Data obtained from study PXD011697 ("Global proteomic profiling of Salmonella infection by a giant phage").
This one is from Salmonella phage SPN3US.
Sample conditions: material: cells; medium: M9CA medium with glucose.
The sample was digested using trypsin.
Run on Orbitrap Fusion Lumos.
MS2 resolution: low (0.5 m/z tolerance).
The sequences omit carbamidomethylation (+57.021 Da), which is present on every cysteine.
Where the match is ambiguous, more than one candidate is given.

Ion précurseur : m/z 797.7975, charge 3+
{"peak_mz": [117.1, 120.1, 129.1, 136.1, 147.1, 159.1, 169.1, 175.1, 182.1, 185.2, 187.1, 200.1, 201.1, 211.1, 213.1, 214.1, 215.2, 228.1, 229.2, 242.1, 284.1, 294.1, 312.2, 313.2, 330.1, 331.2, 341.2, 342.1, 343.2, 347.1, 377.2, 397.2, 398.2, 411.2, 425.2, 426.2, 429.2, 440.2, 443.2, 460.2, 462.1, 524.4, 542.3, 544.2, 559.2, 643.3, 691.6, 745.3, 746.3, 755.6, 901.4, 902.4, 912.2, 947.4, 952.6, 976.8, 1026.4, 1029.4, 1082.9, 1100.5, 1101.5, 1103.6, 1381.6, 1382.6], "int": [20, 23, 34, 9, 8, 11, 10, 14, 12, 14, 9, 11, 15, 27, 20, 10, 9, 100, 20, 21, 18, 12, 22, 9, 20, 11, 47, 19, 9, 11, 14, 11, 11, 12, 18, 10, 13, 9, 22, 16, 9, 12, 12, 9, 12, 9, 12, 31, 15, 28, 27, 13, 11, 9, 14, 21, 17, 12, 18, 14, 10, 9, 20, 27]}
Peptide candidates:
  VQLVETVIKPALAQGVWVIGDR	0.99
Modified residues: none
Chemical formula: C110H183N29O30
Monoisotopic mass: 2390.3686 Da
Matched intensity: 49%
Backbone bonds with an ion: 15 of 21
Order not shown by the fragments: V1-Q2, T6-I8, A11-L12, G15-V16, G20-D21
Fragment matches: 159.1 (imm. W); 175.1 (y1); 200.1 (a2); 228.1 (b2); 330.1 (y3-NH3); 341.2 (b3); 347.1 (y3); 440.2 (b4); 443.2 (y4-NH3); 460.2 (y4); 542.3 (y5-NH3); 559.2 (y5); 643.3 (y12^2); 691.6 (y13^2); 745.3 (y6); 746.3 (y6+i); 755.6 (y14^2); 901.4 (y8); 902.4 (y8+i); 912.2 (y17^2); 976.8 (y18^2); 1029.4 (y9); 1082.9 (y20^2); 1100.5 (y10); 1101.5 (y10+i); 1381.6 (y13)